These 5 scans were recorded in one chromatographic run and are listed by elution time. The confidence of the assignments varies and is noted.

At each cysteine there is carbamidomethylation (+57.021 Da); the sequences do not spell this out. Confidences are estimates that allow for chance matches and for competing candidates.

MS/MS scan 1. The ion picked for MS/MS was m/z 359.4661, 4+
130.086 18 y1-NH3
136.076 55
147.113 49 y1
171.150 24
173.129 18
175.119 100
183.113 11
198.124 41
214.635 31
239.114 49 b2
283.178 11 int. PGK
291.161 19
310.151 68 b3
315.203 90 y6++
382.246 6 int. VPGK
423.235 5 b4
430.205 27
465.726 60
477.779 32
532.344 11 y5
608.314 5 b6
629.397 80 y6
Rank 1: THAIGQVVPGKVTK, probability 99%
Share of listed intensity explained: 48% | Backbone bonds with an ion: 7 of 13 | Order not shown by the fragments: T1-H2, G5-Q6, G10-T13

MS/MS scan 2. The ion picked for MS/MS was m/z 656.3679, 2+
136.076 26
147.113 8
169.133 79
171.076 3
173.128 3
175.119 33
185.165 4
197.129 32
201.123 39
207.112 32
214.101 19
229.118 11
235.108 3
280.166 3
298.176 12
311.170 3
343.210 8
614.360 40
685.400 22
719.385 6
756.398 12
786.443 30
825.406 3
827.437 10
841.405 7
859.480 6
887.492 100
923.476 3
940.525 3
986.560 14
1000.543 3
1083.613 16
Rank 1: no reliable match

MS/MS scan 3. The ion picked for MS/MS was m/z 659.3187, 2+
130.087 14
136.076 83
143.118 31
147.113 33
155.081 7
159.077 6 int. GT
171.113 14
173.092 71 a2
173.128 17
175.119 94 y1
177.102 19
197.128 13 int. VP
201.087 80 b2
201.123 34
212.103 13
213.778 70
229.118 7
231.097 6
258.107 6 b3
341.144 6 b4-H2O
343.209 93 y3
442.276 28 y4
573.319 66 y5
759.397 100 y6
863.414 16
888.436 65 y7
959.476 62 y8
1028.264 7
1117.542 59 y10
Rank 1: AEGTAEWMVPAR, probability 99%
Share of listed intensity explained: 67% | Backbone bonds with an ion: 9 of 11 | Order not shown by the fragments: A1-E2, P10-A11

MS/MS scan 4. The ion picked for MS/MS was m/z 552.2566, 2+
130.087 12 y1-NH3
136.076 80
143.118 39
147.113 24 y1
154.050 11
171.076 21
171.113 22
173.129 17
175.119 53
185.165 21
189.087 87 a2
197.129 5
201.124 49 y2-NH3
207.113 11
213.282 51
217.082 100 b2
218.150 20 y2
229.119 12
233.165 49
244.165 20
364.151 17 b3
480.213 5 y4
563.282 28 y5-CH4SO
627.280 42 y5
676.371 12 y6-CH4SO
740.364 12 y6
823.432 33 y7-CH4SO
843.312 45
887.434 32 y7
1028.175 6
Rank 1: SEFLFM(ox)DAK, probability 99%
Share of listed intensity explained: 51% | Backbone bonds with an ion: 6 of 8 | Order not shown by the fragments: S1-E2, M6-D7

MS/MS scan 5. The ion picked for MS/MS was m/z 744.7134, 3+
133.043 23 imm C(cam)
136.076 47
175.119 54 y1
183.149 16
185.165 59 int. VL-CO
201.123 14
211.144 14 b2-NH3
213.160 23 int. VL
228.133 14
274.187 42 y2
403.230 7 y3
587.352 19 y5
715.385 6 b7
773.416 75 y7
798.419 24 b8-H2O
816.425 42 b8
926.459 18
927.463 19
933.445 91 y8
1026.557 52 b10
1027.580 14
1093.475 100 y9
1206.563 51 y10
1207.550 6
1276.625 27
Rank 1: KVLDAGMTPILCCGEALEVR, probability 99%
Share of listed intensity explained: 79% | Backbone bonds with an ion: 10 of 19 | Order not shown by the fragments: K1-M7, P9-I10, G14-E15, A16-L17

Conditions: Enzymatic digestion was performed using trypsin. Instrument | Q Exactive.